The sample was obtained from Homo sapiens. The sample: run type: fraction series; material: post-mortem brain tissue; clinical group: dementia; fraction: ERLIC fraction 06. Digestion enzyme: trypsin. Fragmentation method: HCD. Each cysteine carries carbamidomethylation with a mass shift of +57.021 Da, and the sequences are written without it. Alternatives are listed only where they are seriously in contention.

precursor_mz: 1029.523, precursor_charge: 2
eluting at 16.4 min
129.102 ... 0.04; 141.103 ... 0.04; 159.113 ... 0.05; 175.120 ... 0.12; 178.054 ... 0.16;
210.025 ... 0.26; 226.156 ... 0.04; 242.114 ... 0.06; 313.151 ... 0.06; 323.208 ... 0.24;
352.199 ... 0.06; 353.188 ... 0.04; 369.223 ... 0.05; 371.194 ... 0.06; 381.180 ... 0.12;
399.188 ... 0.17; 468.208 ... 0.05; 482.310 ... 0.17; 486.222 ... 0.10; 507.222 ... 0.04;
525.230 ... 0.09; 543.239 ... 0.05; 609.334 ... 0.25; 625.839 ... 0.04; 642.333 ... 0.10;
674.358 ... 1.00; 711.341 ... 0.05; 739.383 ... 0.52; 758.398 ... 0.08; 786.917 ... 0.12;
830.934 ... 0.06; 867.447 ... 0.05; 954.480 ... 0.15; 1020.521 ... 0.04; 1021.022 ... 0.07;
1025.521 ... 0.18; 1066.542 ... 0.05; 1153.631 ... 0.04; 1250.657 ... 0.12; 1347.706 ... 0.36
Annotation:
ion	m/z
y1	175.120
y6	642.333
y7	739.383
y9	867.447
y10	954.480
y11	1025.521
y13	1250.657
y13++	625.839
y14	1347.706
y14++	674.358
y16++	758.398
y17++	786.917
b4	399.188
b5	486.222
b6	543.239
b8	711.341
b4-H2O	381.180
b5-H2O	468.208
b6-H2O	525.230
a4	371.194
precursor-H2O++	1020.521
precursor-NH3++	1021.022
int PK	226.156
int SGP	242.114
int SGPA	313.151
int PPK	323.208
Likeliest peptide: [Gln->pyro-Glu]-QTSVSGPAPPKASGAPPGGQQR
Posterior probability: 99%
Other contenders: n/a
Formula: C87H140N28O30
Calculated mass: 2057.0290 Da
Matched intensity: 76%
Cleavages seen: 11 of 21
Organism: Homo sapiens
Measured neutral mass: 2057.031 Da
Order taken from the database: Q1-V4, P7-A8, P10-K11, G14-A15, P17-Q21